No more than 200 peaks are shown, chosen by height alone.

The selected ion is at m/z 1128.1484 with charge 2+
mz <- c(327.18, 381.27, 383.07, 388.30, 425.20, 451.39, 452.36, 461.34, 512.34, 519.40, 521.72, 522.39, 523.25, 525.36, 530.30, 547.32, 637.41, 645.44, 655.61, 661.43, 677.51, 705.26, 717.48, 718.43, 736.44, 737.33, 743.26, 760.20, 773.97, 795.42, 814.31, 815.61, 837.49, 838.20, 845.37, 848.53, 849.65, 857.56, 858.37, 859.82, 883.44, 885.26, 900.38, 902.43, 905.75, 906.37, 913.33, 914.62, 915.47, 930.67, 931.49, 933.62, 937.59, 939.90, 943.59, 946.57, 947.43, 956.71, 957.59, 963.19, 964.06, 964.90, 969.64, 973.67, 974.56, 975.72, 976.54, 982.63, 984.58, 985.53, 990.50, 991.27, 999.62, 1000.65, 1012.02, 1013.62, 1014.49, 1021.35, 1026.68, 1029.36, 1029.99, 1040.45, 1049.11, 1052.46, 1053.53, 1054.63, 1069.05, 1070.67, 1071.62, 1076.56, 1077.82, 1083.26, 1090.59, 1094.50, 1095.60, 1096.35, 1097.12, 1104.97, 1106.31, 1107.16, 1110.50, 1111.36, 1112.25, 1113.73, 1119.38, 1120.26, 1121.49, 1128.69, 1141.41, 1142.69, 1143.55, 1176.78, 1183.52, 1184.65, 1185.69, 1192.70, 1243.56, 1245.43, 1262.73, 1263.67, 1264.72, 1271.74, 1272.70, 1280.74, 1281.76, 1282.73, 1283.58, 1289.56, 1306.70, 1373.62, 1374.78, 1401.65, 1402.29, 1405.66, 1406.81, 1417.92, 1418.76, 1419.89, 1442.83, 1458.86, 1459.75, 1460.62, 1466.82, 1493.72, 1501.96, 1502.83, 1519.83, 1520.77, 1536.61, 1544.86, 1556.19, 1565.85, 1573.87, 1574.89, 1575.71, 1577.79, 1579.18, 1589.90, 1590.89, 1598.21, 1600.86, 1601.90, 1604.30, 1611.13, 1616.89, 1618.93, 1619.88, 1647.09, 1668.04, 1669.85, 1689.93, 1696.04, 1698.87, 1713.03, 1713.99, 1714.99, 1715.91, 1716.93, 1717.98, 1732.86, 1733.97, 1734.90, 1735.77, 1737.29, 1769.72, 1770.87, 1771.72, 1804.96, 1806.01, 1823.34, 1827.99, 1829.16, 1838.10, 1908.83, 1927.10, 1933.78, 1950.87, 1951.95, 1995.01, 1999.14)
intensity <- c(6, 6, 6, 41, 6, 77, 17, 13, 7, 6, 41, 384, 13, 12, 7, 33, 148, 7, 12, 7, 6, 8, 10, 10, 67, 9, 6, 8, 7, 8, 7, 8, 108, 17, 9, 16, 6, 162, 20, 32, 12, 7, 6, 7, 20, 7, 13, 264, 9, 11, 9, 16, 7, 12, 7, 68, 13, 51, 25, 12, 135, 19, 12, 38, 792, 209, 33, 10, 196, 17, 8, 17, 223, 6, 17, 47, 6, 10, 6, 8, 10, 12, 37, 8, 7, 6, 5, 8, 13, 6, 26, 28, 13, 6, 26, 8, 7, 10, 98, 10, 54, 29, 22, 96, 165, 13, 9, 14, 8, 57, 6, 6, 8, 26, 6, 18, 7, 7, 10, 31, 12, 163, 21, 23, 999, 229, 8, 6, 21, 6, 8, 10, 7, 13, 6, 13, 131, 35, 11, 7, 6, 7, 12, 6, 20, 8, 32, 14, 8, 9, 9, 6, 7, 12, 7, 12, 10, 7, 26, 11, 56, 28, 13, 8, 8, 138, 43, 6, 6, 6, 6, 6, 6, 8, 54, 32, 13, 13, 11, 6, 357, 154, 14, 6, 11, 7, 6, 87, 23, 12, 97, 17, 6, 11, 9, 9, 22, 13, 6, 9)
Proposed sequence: TGVAVNK[+304.2071]PAEFTVDAK[+304.2071]
Certainty: 0.99
PTMs: a TMTpro tag on K7 and a TMTpro tag on K16 | Theoretical neutral mass: 2254.2818 Da | Mass error: +0.2 ppm | Species: Homo sapiens | Order taken from the database: none
Fragment ions:
y1: 451.39
y1 13C: 452.36
y2: 522.39
y2 13C: 523.25
y3: 637.41
y4: 736.44
y4 13C: 737.33
y5: 837.49
y10++: 857.56
y11++: 914.62
a7: 946.57
b7-H2O: 956.71
y12++: 964.06
b7: 974.56
b7 13C: 975.72
y6: 984.58
y6 13C: 985.53
y13++: 999.62
y14++: 1049.11
y15++: 1077.82
y7-H2O: 1095.60
y7: 1113.73
parent-H2O++: 1119.38
b9: 1142.69
b9 13C: 1143.55
y8: 1184.65
y8 13C: 1185.69
y9-H2O: 1263.67
b10: 1271.74
b10 13C: 1272.70
y9: 1281.76
y9 13C: 1282.73
b11: 1418.76
b11 13C: 1419.89
b12: 1519.83
b12 13C: 1520.77
a13: 1590.89
b13-H2O: 1600.86
b13: 1618.93
b13 13C: 1619.88
y10: 1713.99
y10 13C: 1714.99
b14: 1733.97
b14 13C: 1734.90
b15: 1804.96
b15 13C: 1806.01
y11: 1827.99
y11 13C: 1829.16

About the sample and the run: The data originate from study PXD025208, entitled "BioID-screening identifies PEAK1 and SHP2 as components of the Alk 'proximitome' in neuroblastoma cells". The sample was taken from Homo sapiens. Conditions of this sample: strain: neuroblastoma cell line expressing inducible ALK-BirA*; material: cells; extract: streptavidin pull-down of biotinylated proteins. Proteolytic enzyme: trypsin. Peptides were fragmented with CID and the spectra were recorded on Orbitrap Fusion Lumos. Fragment m/z values are accurate only to about 0.5.